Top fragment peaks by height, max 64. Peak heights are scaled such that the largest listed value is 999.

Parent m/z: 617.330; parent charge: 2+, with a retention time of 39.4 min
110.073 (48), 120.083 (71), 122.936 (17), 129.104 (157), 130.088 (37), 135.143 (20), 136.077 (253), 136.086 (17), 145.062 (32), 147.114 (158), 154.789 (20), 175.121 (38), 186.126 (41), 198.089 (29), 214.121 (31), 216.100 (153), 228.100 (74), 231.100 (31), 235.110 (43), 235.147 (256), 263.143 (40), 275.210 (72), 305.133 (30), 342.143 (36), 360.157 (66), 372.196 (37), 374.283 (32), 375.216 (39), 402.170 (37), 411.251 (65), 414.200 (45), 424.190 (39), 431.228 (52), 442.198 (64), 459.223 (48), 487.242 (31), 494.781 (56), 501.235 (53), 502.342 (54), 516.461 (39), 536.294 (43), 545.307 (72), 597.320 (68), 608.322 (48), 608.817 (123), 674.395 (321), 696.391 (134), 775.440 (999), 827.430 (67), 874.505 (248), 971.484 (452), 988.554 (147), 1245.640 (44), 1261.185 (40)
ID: GSTNVTGDQVKK
How sure: very strong
Elemental formula: C50H88N16O20; Cleavages seen: 9 of 11; Taxon: Homo sapiens; Observed mass: 1232.645 Da; Residues the ladder does not order: G1-S2, G7-D8
Peak annotations: 129.104 -> y1-H2O; 130.088 -> y1-NH3; 145.062 -> b2; 147.114 -> y1; 186.126 -> internal NV-CO; 198.089 -> internal TN-H2O; 214.121 -> internal NV; 216.100 -> internal TN; 228.100 -> b3-H2O; 275.210 -> y2; 342.143 -> b4-H2O; 360.157 -> b4; 374.283 -> y3; 402.170 -> internal TGDQ; 431.228 -> a5; 442.198 -> b5-NH3; 459.223 -> b5; 494.781 -> y9++; 502.342 -> y4; 536.294 -> y10-H2O++; 545.307 -> y10++; 608.322 -> parent-H2O++; 608.817 -> parent-NH3++; 674.395 -> y6; 775.440 -> y7; 874.505 -> y8; 988.554 -> y9
Likely also present: YVGSMVADVHR [z=2] - 175.121 -> y1; 263.143 -> b2; 411.251 -> y3; 597.320 -> y5; 696.391 -> y6; 827.430 -> y7; 971.484 -> y9

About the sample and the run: The sample analysed here came from Homo sapiens. The data were collected using HCD fragmentation.